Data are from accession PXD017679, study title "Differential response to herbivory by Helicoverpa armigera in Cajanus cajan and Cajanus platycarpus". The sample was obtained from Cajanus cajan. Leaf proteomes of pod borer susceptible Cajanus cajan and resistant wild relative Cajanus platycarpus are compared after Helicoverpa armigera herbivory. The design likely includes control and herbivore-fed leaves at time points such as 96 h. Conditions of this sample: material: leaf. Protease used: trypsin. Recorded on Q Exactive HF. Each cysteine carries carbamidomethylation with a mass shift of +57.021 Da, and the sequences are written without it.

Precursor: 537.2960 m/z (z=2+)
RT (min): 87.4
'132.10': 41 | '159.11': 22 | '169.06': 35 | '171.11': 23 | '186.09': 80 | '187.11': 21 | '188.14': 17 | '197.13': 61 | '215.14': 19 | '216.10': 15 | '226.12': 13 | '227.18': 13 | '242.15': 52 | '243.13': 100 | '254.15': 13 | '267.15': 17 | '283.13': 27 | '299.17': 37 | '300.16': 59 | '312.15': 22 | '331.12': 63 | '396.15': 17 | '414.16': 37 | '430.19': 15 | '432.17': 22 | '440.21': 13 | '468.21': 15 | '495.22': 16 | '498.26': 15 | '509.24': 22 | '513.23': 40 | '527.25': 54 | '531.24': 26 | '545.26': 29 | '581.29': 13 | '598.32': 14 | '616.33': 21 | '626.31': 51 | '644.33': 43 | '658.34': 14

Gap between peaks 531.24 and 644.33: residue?
Gap of 113.09 observed, consistent with residue mass 113.08 for leucine or isoleucine (L/I).

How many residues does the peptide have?
Number of residues: 11.

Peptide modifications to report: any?
Nope.

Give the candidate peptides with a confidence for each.
* VSGADTILGQI, probability 0.99

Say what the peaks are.
132.10,y1+
159.11,a2+
187.11,b2+
216.10,int. SGA
226.12,b3-H2O+
242.15,y2-H2O+
243.13,y2-NH3+
299.17,y3-H2O+
300.16,y3-NH3+
331.12,int. SGAD
430.19,b5+
513.23,b6-H2O+
531.24,b6+
616.33,a7+
626.31,b7-H2O+
644.33,b7+

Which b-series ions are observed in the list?
b2, b5, b6 and b7.

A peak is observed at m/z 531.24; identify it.
The ion b6+ gives the peak at m/z 531.24; it corresponds to the first 6 residues (VSGADT), charge 1+.

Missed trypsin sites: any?
No missed cleavages.